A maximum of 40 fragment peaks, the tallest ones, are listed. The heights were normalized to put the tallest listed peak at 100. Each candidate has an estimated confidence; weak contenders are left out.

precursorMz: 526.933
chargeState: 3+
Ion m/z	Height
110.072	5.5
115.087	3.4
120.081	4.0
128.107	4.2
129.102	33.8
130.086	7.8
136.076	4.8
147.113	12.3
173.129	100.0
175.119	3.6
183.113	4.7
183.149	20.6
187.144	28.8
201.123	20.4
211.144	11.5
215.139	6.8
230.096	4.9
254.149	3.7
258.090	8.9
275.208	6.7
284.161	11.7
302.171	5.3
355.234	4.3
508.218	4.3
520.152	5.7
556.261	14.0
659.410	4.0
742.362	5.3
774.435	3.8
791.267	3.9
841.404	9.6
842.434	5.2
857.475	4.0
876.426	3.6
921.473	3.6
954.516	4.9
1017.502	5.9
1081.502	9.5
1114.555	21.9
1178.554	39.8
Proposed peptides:
1) SLTVPC[Carbamidomethyl]M[Oxidation]DAEALKK | 99%
Mods: carbamidomethylation on C6 and oxidation on M7
Formula: C66H115N17O23S2
Theoretical neutral mass: 1577.7793 Da
Bonds covered: 9 of 13
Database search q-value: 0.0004
Observed mass: 1577.777 Da
Stretches of unproven order: S1-L2, A9-L12
Fragment annotation: {"y1-H2O+": 129.102, "y1-NH3+": 130.086, "y1+": 147.113, "a2+": 173.129, "b2-H2O+": 183.113, "int(LT-CO)": 187.144, "b2+": 201.123, "int(LT)": 215.139, "int(PC[Carbamidomethyl]-CO)": 230.096, "int(PC[Carbamidomethyl])": 258.090, "y2+": 275.208, "b3-H2O+": 284.161, "b3+": 302.171, "int(PC[Carbamidomethyl]M[Oxidation]D)": 520.152, "y6+": 659.410, "y7+": 774.435, "y8-CH4SO+": 857.475, "y8+": 921.473, "y9-CH4SO+": 1017.502, "y9+": 1081.502, "y10-CH4SO+": 1114.555, "y10+": 1178.554}

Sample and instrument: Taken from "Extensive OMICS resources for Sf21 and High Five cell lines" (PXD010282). The study's record names Spodoptera frugiperda and Trichoplusia ni. The digestion used trypsin. Multiply charged fragments may be listed at their singly charged m/z, since the data were charge-deconvoluted.